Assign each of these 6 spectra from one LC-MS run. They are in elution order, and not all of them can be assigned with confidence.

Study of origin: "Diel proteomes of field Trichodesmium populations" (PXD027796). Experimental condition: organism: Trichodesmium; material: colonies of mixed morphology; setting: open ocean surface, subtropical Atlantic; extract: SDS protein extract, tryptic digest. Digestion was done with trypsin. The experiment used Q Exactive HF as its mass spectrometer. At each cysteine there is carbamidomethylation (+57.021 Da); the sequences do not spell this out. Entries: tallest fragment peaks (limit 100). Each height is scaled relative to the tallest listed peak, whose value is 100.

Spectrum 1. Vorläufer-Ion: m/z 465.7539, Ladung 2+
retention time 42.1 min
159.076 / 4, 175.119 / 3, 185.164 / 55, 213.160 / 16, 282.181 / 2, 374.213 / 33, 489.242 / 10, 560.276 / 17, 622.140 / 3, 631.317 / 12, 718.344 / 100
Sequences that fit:
* VISAADAAGR: 0.99
Precursor mass error: +0.2 ppm | Share of listed intensity explained: 99% | Bonds covered: 6 of 9 | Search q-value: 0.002 | Cleavage: one end was not made by the enzyme | Order not shown by the fragments: V1-I2, A7-G9
Ions assigned: y(1) at 175.119; y(4) at 374.213; y(5) at 489.242; y(6) at 560.276; y(7) at 631.317; y(8) at 718.344; b(2) at 213.160; b(3)-H2O at 282.181; a(2) at 185.164; internal SA at 159.076

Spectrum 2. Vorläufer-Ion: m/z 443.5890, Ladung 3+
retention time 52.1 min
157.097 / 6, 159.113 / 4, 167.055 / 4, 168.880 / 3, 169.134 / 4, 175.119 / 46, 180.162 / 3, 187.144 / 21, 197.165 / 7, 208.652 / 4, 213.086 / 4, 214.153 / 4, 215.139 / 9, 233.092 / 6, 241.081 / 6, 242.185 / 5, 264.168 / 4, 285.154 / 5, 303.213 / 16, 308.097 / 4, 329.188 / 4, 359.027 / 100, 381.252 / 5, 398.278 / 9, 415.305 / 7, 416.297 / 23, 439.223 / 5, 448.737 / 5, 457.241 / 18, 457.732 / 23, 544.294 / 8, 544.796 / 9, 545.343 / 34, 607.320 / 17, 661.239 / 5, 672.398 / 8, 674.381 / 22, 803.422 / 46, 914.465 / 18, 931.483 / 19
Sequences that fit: none found

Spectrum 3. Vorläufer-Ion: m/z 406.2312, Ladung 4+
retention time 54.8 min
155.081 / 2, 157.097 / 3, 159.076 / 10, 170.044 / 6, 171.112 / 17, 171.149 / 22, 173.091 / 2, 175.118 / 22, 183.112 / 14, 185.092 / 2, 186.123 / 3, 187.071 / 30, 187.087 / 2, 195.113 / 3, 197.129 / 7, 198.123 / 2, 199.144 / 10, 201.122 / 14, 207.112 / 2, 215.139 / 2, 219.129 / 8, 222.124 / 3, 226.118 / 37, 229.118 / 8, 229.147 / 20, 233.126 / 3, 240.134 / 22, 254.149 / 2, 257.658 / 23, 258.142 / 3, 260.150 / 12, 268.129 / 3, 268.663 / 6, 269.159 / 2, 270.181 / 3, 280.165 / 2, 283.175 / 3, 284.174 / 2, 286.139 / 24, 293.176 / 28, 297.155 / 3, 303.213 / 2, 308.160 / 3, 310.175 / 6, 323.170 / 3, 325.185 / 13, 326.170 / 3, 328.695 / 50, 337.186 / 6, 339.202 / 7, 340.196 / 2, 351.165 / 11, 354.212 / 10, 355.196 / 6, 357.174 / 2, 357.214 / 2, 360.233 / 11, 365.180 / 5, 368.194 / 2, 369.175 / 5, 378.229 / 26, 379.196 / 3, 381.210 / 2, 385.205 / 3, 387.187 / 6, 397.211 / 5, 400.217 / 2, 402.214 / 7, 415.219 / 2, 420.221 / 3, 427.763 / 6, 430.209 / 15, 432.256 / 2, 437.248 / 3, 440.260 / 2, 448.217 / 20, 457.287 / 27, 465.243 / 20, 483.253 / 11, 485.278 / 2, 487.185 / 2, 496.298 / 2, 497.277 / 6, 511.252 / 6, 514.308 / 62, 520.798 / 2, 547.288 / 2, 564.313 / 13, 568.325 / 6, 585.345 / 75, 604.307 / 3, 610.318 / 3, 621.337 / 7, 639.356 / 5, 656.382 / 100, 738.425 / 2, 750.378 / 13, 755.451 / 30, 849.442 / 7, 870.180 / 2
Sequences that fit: no confident match

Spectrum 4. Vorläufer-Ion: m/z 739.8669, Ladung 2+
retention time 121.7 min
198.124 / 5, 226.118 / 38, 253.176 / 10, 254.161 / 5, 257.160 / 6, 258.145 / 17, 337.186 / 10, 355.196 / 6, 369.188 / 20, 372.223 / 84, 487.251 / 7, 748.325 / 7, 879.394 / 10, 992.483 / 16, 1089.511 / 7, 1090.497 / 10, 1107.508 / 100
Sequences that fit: unidentified

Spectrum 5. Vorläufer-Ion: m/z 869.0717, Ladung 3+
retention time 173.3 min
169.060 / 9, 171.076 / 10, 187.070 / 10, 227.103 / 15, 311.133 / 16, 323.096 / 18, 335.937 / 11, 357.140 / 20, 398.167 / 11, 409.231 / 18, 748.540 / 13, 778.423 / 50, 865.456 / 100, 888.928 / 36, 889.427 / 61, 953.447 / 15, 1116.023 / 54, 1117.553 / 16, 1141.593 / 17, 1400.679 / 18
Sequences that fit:
* EGTSPEVEPGVTSGDYLSGFIQGTR plus a sodium ion in place of a proton (+21.982 Da), site not determined: 0.40
* none of these: 0.60
Ions assigned: y(7) at 778.423; y(8) at 865.456; y(10) at 1141.593; y(17)²⁺ at 888.928; y(18)²⁺ at 953.447; y(21)²⁺ at 1116.023; b(2) at 187.070; b(2)-H2O at 169.060; b(4)-H2O at 357.140; internal PE at 227.103; y(17)²⁺ 13C at 889.427

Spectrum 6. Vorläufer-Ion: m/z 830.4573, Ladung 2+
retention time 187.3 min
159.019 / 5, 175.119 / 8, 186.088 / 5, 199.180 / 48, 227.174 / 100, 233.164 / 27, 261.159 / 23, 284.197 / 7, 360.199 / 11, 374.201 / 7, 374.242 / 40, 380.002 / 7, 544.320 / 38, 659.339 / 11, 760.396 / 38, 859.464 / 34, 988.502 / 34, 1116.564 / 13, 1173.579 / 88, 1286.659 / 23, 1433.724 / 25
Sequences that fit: no peptide assigned